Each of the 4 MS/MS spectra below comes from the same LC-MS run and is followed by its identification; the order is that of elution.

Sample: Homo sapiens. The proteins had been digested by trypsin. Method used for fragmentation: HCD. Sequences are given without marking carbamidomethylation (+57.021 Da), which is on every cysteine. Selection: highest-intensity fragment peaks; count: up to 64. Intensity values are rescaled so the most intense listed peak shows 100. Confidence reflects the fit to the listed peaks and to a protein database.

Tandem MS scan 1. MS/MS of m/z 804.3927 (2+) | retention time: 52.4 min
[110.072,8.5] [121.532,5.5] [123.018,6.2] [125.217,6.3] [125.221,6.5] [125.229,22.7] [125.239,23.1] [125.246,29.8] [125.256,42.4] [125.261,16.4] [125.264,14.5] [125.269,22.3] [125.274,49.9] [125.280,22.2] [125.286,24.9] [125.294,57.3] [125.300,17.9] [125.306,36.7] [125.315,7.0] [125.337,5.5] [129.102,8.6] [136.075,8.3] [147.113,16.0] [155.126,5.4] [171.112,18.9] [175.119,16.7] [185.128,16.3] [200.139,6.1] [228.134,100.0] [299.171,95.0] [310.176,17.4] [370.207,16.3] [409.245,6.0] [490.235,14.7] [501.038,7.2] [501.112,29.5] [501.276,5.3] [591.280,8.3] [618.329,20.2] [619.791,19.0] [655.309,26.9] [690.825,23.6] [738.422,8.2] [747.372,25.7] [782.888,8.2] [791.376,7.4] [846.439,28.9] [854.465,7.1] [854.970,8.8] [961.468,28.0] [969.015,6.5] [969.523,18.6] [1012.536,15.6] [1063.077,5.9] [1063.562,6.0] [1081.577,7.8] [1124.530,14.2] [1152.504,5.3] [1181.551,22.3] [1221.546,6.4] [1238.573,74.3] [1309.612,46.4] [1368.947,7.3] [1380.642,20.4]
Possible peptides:
  [Carbamyl]-ALAAGGYDVEKNNSR (99%)
Annotated peaks:
mz,ion
175.119,y(1)+
490.235,y(4)+
618.329,y(5)+
747.372,y(6)+
846.439,y(7)+
961.468,y(8)+
1124.530,y(9)+
1181.551,y(10)+
591.280,y(10)++
1238.573,y(11)+
619.791,y(11)++
1309.612,y(12)+
655.309,y(12)++
1380.642,y(13)+
690.825,y(13)++
228.134,b(2)+
299.171,b(3)+
370.207,b(4)+
1221.546,y(11)-NH3+
200.139,a(2)+
185.128,internal LA
136.075,immonium Y

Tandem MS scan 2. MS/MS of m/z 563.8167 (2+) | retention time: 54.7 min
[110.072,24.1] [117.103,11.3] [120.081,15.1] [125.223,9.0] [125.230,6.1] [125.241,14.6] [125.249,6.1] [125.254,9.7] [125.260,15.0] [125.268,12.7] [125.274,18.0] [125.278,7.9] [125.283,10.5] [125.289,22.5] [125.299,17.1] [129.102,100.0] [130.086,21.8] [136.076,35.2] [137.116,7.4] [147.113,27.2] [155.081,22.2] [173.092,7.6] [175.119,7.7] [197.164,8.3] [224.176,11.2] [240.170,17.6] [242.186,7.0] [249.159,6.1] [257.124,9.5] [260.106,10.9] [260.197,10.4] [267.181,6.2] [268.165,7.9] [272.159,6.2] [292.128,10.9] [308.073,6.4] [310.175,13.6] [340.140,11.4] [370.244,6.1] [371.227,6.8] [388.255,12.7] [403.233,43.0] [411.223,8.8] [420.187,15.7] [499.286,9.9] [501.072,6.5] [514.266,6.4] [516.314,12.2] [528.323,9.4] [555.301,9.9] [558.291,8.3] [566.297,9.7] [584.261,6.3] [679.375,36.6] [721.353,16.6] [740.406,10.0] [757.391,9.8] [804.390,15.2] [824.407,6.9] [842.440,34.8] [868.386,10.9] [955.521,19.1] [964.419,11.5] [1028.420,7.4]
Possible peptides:
  [Carbamyl]-KLYYQQLK (99%)
Annotated peaks:
mz,ion
147.113,y(1)+
260.197,y(2)+
388.255,y(3)+
516.314,y(4)+
679.375,y(5)+
842.440,y(6)+
955.521,y(7)+
129.102,y(1)-H2O+
130.086,y(1)-NH3+
242.186,y(2)-H2O+
370.244,y(3)-H2O+
371.227,y(3)-NH3+
499.286,y(4)-NH3+
267.181,b(2)-H2O+
268.165,b(2)-NH3+
555.301,prec-NH3++
420.187,internal YQQ
136.076,immonium Y

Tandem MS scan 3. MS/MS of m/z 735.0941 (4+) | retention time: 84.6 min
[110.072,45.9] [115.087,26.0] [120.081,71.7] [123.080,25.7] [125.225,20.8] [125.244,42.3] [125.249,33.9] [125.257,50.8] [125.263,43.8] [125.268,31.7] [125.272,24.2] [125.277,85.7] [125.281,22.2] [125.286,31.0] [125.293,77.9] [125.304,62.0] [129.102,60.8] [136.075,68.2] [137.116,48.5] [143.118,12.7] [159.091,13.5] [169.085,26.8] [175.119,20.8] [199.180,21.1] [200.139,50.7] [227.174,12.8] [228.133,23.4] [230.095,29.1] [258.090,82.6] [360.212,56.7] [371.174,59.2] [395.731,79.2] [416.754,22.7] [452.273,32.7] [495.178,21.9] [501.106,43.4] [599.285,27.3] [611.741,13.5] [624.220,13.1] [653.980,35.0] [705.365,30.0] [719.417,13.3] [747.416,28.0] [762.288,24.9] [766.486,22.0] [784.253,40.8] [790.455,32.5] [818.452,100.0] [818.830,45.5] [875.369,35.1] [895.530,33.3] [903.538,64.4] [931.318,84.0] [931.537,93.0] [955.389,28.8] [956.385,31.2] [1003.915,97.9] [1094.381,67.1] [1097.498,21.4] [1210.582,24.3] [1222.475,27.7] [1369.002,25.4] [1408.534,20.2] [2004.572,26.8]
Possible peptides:
  RKEYGIALPCLLDADKYFCECCR (99%)
Annotated peaks:
mz,ion
175.119,y(1)+
495.178,y(3)+
624.220,y(4)+
784.253,y(5)+
931.318,y(6)+
1094.381,y(7)+
1222.475,y(8)+
611.741,y(8)++
1408.534,y(10)+
762.288,y(11)++
818.830,y(12)++
875.369,y(13)++
955.389,y(14)++
1003.915,y(15)++
747.416,b(6)+
818.452,b(7)+
931.537,b(8)+
719.417,a(6)+
790.455,a(7)+
903.538,a(8)+
371.174,internal LPC
599.285,internal PCLLD
120.081,immonium F
136.075,immonium Y

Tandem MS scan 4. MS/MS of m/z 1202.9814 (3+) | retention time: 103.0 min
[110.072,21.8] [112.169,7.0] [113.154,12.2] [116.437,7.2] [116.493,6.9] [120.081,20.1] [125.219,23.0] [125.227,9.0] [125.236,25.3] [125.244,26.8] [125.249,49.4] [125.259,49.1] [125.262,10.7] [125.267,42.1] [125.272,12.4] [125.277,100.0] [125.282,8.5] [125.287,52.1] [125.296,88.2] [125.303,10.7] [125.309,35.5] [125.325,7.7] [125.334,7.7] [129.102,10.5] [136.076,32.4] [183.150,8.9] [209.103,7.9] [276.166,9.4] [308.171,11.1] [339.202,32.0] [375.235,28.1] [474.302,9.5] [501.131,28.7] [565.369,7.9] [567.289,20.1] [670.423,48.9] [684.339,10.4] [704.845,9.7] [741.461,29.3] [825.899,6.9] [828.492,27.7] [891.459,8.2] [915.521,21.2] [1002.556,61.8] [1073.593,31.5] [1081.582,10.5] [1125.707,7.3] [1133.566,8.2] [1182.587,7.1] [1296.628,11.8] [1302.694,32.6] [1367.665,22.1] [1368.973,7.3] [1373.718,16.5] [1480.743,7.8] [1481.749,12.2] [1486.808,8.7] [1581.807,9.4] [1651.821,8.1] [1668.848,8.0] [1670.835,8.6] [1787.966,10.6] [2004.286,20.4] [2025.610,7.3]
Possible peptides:
  HAVPTNSLAGNAYALTSPLQLLATQASSSAPVVVTR at M+1 (90%)
Annotated peaks:
mz,ion
276.166,y(2)+
375.235,y(3)+
474.302,y(4)+
670.423,y(6)+
741.461,y(7)+
828.492,y(8)+
915.521,y(9)+
1002.556,y(10)+
1073.593,y(11)+
1302.694,y(13)+
1486.808,y(15)+
209.103,b(2)+
308.171,b(3)+
891.459,b(9)+
1133.566,b(12)+
567.289,b(12)++
1296.628,b(13)+
1367.665,b(14)+
684.339,b(14)++
1480.743,b(15)+
1581.807,b(16)+
339.202,internal PLQ
565.369,internal PLQLL
110.072,immonium H
136.076,immonium Y
1481.749,b(15)+ isotope